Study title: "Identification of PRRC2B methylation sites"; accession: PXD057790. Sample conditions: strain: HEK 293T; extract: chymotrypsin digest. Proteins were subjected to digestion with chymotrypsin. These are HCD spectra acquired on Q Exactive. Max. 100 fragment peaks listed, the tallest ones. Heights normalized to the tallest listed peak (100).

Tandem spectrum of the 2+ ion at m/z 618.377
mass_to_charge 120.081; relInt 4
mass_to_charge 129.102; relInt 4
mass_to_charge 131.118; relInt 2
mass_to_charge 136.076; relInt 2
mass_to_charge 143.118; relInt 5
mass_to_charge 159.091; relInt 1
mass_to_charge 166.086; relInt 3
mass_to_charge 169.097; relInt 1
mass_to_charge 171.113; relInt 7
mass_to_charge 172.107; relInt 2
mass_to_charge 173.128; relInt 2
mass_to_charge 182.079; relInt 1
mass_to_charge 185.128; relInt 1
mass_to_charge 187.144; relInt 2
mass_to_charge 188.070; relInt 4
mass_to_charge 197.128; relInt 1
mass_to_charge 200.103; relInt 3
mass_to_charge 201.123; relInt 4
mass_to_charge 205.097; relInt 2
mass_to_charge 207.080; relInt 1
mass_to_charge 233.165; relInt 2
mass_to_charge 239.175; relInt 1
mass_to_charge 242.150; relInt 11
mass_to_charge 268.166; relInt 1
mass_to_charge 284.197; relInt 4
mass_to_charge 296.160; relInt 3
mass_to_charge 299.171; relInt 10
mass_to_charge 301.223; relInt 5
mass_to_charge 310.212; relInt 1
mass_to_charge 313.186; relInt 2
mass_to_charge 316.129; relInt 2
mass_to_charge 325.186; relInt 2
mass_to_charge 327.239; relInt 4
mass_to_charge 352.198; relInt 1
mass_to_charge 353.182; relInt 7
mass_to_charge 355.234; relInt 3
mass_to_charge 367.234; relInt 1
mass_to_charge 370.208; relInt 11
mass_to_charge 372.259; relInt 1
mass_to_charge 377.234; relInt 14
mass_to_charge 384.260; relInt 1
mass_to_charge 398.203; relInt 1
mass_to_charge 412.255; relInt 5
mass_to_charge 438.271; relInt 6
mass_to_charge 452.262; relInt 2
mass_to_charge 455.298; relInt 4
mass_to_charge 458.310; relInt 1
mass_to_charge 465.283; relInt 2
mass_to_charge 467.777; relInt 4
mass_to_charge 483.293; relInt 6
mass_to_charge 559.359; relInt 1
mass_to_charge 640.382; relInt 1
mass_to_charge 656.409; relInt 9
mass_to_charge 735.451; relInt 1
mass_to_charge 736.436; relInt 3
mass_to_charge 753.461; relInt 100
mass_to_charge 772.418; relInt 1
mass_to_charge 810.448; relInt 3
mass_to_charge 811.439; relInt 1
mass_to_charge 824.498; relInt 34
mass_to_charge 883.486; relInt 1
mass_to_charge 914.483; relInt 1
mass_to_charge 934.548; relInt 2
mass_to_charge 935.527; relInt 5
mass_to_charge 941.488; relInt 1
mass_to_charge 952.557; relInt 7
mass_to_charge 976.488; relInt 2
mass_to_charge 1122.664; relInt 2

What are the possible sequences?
{"LGLQAPPTRIGL": "firm"}

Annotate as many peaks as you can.
458.310 (y4), 559.359 (y5), 656.409 (y6), 753.461 (y7), 377.234 (y7(2+)), 824.498 (y8), 952.557 (y9), 1122.664 (y11), 171.113 (b2), 284.197 (b3), 412.255 (b4), 483.293 (b5), 934.548 (b9), 467.777 (b9(2+)), 735.451 (y7-H2O), 736.436 (y7-NH3), 935.527 (y9-NH3), 465.283 (b5-H2O), 143.118 (a2), 384.260 (a4), 455.298 (a5), 169.097 (int. AP), 172.107 (int. QA-CO), 200.103 (int. QA), 242.150 (int. LQ), 296.160 (int. PPT), 299.171 (int. GLQ), 313.186 (int. LQA), 370.208 (int. GLQA), 452.262 (int. PPTR)